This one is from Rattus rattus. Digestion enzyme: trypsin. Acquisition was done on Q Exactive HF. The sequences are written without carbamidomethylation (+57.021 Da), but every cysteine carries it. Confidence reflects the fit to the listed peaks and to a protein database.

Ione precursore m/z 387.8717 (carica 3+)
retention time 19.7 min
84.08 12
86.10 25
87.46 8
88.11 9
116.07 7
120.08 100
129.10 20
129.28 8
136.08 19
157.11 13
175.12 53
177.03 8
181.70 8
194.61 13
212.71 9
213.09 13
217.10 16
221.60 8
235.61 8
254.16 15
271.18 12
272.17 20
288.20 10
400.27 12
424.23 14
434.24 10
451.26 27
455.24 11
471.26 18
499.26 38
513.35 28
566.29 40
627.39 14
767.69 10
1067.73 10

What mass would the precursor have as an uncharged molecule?
1160.593 Da = 3 × (m/z − 1.00728).

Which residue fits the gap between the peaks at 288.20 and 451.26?
The separation is 163.06, consistent with tyrosine (Y) at residue mass 163.06.

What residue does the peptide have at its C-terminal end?
R, arginine.

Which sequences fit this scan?
* RPSTGPDYLR | 99%

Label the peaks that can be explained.
175.12 [y_1] | 288.20 [y_2] | 451.26 [y_3] | 566.29 [y_4] | 254.16 [b_2] | 499.26 [b_5] | 157.11 [y_1-H2O] | 271.18 [y_2-NH3] | 434.24 [y_3-NH3] | 424.23 [b_4-H2O] | 471.26 [a_5] | 213.09 [internal PD] | 86.10 [imm L/I] | 136.08 [imm Y]

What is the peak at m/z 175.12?
Identity of m/z 175.12: y_1 - the last residue (R), charge 1+.